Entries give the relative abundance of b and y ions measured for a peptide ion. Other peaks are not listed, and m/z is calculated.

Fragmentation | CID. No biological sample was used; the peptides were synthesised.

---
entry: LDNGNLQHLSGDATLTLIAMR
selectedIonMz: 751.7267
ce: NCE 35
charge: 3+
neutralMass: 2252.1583
mz: [704.412, 817.496, 490.281, 918.544, 718.842, 603.365, 668.318, 870.477, 1070.544, 775.384, 989.581, 956.009, 377.197, 974.510, 825.908, 1005.511, 632.799, 514.226, 306.159, 1248.662, 927.499, 627.310, 1161.630, 581.318, 1040.031, 575.286, 892.427, 400.183, 681.376, 503.259, 409.252, 1335.629, 1104.608, 1264.592, 343.161, 546.775, 1092.543, 459.776, 495.294, 302.186, 1436.676, 229.118, 749.906, 1549.760, 1149.565, 755.368]
rel: [100, 78, 55, 54, 47, 46, 42, 23, 21, 20, 18, 18, 16, 16, 11, 9, 8, 8, 8, 7, 7, 6, 6, 6, 6, 5, 5, 4, 3, 3, 3, 3, 3, 2, 2, 2, 2, 2, 2, 1, 1, 1, 1, 1, 1, 1]
ann: ["y6", "y7", "y4", "y8", "b14^2", "y5", "b13^2", "y16^2", "y20^2", "b15^2", "y9", "y18^2", "y3", "b19^2", "b16^2", "b9", "b12^2", "b5", "y2", "y12", "y17^2", "b6", "y11", "y11^2", "b20^2", "b11^2", "b8", "b4", "y13^2", "b9^2", "y7^2", "b13", "y10", "b12", "b3", "b10^2", "b10", "y8^2", "y9^2", "y5^2", "b14", "b2", "y14^2", "b15", "b11", "b7"]

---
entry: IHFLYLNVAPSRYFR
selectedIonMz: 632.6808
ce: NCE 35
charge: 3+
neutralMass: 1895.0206
mz: [823.446, 749.912, 693.370, 251.150, 398.219, 611.838, 825.437, 555.296, 413.222, 511.303, 448.741, 498.275, 243.129, 674.366, 891.976, 787.450, 728.384, 485.251, 536.303, 1071.599, 641.352, 1000.561, 861.462, 901.493, 896.474, 451.250, 706.396, 394.229, 322.187, 995.542, 1168.651, 321.180, 256.155, 1109.585, 1385.732, 1222.669, 175.119]
rel: [100, 21, 10, 10, 6, 3, 2, 2, 1, 1, 1, 1, 1, 1, 1, 1, 1, 1, 1, 1, 1, 1, 1, 1, 1, 1, 1, 1, 1, 1, 1, 1, 1, 1, 1, 1, 1]
ann: ["y13^2", "y12^2", "y11^2", "b2", "b3", "y10^2", "y6", "y9^2", "y6^2", "b4", "y7^2", "y8^2", "y3^2", "b5", "y14^2", "b6", "y5", "y3", "b9^2", "b9", "y4", "b8", "b14^2", "b7", "y7", "b7^2", "b12^2", "b6^2", "y2", "y8", "b10", "y4^2", "b4^2", "y9", "y11", "y10", "y1"]

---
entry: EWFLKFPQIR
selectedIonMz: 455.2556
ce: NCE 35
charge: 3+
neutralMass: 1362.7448
mz: [394.742, 524.819, 513.314, 660.383, 257.161, 330.695, 416.262, 288.203, 316.129, 175.119, 426.226, 576.282, 463.198, 474.753, 788.478, 352.692, 595.324, 451.285, 704.377, 851.445, 144.605, 208.634, 1048.630]
rel: [100, 60, 28, 16, 10, 7, 3, 3, 2, 1, 1, 1, 1, 1, 1, 1, 1, 1, 1, 1, 1, 1, 1]
ann: ["y6^2", "y8^2", "y4", "y5", "y4^2", "y5^2", "y3", "y2", "b2", "y1", "b6^2", "b4", "b3", "b7^2", "y6", "b5^2", "b9^2", "y7^2", "b5", "b6", "y2^2", "y3^2", "y8"]

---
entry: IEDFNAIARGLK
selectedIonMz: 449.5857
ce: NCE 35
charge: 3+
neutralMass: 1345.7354
mz: [552.812, 617.333, 243.134, 495.298, 544.280, 544.357, 421.764, 358.161, 619.272, 657.441, 690.309, 364.742, 329.224, 147.113, 600.822, 1087.553, 728.478, 272.682, 317.218, 515.769, 473.319, 505.229, 842.521, 803.393, 237.163, 260.197, 1030.532, 874.430, 159.113]
rel: [100, 57, 8, 7, 3, 3, 1, 1, 1, 1, 1, 1, 1, 1, 1, 1, 1, 1, 1, 1, 1, 1, 1, 1, 1, 1, 1, 1, 1]
ann: ["y10^2", "y11^2", "b2", "y9^2", "b10^2", "y5", "y8^2", "b3", "b5", "y6", "b6", "y7^2", "y6^2", "y1", "b11^2", "b10", "y7", "y5^2", "y3", "b9^2", "y4", "b4", "y8", "b7", "y4^2", "y2", "b9", "b8", "y3^2"]

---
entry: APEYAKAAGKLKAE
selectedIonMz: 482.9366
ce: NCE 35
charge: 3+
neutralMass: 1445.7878
mz: [639.856, 575.335, 688.383, 650.375, 461.203, 493.803, 494.267, 614.856, 645.393, 394.237, 458.285, 219.098, 550.809, 169.097, 148.060, 716.430, 660.335, 588.372, 401.708, 787.467, 358.719, 430.219, 298.140, 323.200, 366.190, 532.240, 347.193, 731.372, 330.671, 802.409, 859.431, 915.562, 987.526, 986.599, 174.100, 1149.663, 1100.610]
rel: [100, 59, 30, 28, 12, 10, 10, 10, 9, 8, 7, 6, 6, 5, 5, 5, 5, 4, 4, 3, 3, 3, 3, 3, 3, 2, 2, 2, 1, 1, 1, 1, 1, 1, 1, 1, 1]
ann: ["y12^2", "y11^2", "y13^2", "b13^2", "b4", "y10^2", "b10^2", "b12^2", "y6", "y8^2", "y9^2", "y2", "b11^2", "b2", "y1", "y7", "b6", "y5", "b8^2", "y8", "y7^2", "b9^2", "b3", "y6^2", "b7^2", "b5", "y3", "b7", "b6^2", "b8", "b9", "y9", "b10", "y10", "y3^2", "y11", "b11"]